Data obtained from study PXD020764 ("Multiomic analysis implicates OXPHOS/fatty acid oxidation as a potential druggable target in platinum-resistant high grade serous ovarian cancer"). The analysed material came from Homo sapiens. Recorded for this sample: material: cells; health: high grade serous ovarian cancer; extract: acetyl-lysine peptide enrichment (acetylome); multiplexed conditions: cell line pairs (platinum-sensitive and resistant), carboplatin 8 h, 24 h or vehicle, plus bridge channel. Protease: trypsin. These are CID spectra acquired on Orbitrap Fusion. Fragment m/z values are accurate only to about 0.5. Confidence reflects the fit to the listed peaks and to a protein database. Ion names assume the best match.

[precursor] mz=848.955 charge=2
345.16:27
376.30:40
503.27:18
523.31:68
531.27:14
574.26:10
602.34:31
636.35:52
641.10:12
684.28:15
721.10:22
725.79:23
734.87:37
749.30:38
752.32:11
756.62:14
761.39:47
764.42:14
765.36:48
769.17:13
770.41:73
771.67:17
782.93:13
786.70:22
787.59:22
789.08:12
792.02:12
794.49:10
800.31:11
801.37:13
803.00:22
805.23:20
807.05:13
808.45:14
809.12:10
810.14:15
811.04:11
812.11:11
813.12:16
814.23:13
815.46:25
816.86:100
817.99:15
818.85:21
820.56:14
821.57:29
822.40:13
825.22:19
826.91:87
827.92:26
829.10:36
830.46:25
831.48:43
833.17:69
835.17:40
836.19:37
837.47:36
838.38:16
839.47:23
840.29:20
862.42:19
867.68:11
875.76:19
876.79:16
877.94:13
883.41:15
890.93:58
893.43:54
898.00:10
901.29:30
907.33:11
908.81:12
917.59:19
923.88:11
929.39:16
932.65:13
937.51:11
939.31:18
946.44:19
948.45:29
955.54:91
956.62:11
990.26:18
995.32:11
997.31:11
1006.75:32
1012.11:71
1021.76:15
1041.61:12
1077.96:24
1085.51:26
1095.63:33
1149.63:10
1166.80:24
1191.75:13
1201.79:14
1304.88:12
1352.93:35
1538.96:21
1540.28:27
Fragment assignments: y7 835.17, y8 948.45, y9 1095.63, y10 1166.80, y11 1352.93, b1 345.16, b2 531.27, b3 602.34, b4 749.30, b5 862.42, b8 1191.75, b9 1304.88, y10-NH3 1149.63, a2 503.27, a3 574.26
Peptide: (tmt)-DWAFINTNIFAR
Posterior probability: 90%
Modified residues: a TMT 6/10/11-plex tag on the N-terminus; Matched intensity: 14%; Taxon: Homo sapiens; Measured neutral mass: 1695.895 Da; Residues the ladder does not order: N6-N8, F10-R12